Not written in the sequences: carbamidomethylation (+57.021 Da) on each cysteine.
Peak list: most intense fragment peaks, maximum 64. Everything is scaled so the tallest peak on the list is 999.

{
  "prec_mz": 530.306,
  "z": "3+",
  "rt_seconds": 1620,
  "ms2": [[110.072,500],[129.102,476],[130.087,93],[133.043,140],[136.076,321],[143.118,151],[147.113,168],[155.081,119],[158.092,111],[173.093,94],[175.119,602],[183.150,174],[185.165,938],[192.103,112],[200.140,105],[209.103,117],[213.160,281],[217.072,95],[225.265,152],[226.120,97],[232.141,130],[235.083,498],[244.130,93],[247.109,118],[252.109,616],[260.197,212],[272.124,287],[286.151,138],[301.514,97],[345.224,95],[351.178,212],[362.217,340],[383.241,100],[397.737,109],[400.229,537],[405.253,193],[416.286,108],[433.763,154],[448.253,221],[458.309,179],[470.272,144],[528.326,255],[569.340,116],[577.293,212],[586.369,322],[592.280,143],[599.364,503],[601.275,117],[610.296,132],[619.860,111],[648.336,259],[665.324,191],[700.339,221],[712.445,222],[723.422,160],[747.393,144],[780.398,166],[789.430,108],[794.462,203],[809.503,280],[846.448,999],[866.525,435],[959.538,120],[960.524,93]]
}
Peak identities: y1 +R (175.119), y3 +PQ (400.229), y4 +K (528.326), y5 +A (599.364), y6 +I (712.445), y7 +P (809.503), y7++ (405.253), y8 +G (866.525), y8++ (433.763), y12++ (619.860), b2 +NH (252.109), b3 +V (351.178), b6 +SAT (610.296), b8 +LG (780.398), y1-NH3 (158.092), y2-NH3 (286.151), y3-NH3++ (192.103), b2-NH3 (235.083), b6-H2O (592.280), immonium H (110.072)
Rank 1: NHVSATLGPIAKPQR
Reliability: 99%
PTMs: none | Elemental formula: C69H117N23O20 | Monoisotopic mass: 1587.8845 Da | Matched intensity: 40% | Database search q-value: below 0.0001 | Neutral mass: 1587.896 Da

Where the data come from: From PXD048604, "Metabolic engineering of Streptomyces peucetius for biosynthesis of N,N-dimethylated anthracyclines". Source organism: Streptomyces peucetius subsp. caesius. Digestion was done with trypsin. Fragmentation by HCD; spectra measured on Q Exactive HF.